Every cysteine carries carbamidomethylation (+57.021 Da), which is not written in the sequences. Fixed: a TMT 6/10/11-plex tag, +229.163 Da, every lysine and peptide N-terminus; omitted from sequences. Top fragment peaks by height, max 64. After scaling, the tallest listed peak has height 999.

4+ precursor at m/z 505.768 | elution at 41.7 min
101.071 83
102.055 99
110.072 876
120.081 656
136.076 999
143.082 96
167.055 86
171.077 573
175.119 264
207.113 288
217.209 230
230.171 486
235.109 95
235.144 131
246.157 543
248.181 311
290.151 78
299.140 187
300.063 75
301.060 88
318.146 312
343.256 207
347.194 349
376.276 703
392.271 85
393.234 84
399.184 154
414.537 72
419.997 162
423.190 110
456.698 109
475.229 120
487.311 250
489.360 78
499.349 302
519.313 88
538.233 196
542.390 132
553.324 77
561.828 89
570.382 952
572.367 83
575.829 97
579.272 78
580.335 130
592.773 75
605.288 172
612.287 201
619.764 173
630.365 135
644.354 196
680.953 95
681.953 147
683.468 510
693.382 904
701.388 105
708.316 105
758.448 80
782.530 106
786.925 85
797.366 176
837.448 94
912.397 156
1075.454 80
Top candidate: LVGAIVYYDGQHNDAR
Conf.: almost certain
PTMs: only the fixed ones
Monoisotopic mass: 2019.0377 Da
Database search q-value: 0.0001
Organism: Rattus norvegicus
Order not fixed by the main ion series: V2-G3, G10-Q11, N13-D14
Fragment matches: y(1) at 175.119, y(2) at 246.157, y(4) at 475.229, y(5) at 612.287, y(7) at 797.366, y(7)++ at 399.184, y(8) at 912.397, y(8)++ at 456.698, y(9) at 1075.454, y(9)++ at 538.233, y(10)++ at 619.764, b(1) at 343.256, b(3) at 499.349, b(4) at 570.382, b(5) at 683.468, b(6) at 782.530, a(4) at 542.390, immonium Q at 101.071, immonium H at 110.072, immonium Y at 136.076, whole tag at 230.171

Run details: The sample was obtained from Rattus norvegicus. Digestion was done with trypsin. Setup: Q Exactive HF, HCD.